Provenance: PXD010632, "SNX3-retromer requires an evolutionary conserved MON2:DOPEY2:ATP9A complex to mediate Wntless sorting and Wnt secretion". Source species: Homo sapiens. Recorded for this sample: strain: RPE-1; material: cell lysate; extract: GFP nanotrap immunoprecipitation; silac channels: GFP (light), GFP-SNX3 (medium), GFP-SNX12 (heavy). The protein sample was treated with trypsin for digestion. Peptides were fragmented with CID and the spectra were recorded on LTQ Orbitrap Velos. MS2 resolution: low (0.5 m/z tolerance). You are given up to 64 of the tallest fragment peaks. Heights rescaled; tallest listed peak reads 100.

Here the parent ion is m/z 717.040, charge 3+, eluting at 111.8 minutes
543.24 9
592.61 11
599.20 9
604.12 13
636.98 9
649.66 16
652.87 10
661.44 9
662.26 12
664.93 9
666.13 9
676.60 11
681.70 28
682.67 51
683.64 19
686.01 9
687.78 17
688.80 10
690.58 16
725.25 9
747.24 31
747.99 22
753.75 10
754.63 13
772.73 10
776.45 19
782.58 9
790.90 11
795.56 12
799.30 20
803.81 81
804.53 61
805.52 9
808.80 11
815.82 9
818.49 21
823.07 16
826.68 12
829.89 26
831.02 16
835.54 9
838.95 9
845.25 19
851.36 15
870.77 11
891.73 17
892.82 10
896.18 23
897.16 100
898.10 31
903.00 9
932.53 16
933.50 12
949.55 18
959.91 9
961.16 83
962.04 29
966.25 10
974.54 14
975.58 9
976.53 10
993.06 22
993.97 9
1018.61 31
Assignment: LDGAWLEGDLSVADK(+8.01)DVTTK(+8.01) - 70%
Precursor neutral mass: 2148.098 Da
Annotation: 543.24 b5+; 682.67 y13++; 747.24 y14++; 803.81 y15++; 897.16 y16++ or b17++; 932.53 y17++; 961.16 y18++; 1018.61 y19++